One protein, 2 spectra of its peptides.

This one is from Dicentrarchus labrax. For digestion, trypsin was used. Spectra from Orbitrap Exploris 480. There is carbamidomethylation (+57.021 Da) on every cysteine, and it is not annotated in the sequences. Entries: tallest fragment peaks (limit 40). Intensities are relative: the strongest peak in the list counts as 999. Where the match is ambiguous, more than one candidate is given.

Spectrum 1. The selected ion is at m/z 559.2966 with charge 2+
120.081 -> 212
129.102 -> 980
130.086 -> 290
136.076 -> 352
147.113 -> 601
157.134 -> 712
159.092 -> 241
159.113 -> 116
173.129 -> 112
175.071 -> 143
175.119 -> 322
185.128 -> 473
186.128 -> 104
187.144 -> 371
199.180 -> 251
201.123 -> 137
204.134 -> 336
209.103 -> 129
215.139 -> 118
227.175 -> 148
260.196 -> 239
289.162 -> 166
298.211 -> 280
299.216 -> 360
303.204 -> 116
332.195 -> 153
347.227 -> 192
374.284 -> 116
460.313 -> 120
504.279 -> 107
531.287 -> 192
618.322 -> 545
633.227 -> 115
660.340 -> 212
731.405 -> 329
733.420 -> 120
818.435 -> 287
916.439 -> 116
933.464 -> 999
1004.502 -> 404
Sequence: LAN[Deamidated]SLSLENR (0.99)
What each peak is: 175.119 is y1, 289.162 is y2, 531.287 is y4, 618.322 is y5, 731.405 is y6, 818.435 is y7, 933.464 is y8, 1004.502 is y9, 185.128 is b2, 916.439 is y8-17, 157.134 is a2, 173.129 is int(SL-28), 201.123 is int(SL)

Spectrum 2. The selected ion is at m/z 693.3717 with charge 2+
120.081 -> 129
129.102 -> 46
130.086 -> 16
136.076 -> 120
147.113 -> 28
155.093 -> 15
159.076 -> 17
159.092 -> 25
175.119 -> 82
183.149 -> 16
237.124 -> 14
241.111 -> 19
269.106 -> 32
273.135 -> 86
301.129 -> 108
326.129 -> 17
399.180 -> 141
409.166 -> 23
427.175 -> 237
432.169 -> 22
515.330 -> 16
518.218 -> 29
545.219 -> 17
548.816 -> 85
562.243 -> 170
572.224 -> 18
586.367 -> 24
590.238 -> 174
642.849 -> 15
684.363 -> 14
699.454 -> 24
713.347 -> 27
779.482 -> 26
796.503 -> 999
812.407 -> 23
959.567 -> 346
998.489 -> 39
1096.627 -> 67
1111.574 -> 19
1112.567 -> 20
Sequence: TGMHYPLAQLVR (0.99)
What each peak is: 175.119 is y1, 515.330 is y4, 586.367 is y5, 699.454 is y6, 796.503 is y7, 959.567 is y8, 1096.627 is y9, 548.816 is y9^2+, 642.849 is y11^2+, 159.076 is b2, 427.175 is b4, 590.238 is b5, 779.482 is y7-17, 409.166 is b4-18, 572.224 is b5-18, 399.180 is a4, 562.243 is a5, 684.363 is precursor-18^2+, 241.111 is int(MH-28), 269.106 is int(MH), 273.135 is int(HY-28), 301.129 is int(HY), 326.129 is int(GMH), 432.169 is int(MHY), 136.076 is imm. Y

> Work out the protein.
Vitellogenin domain-containing protein (apobb.1, A0A8C4GX89).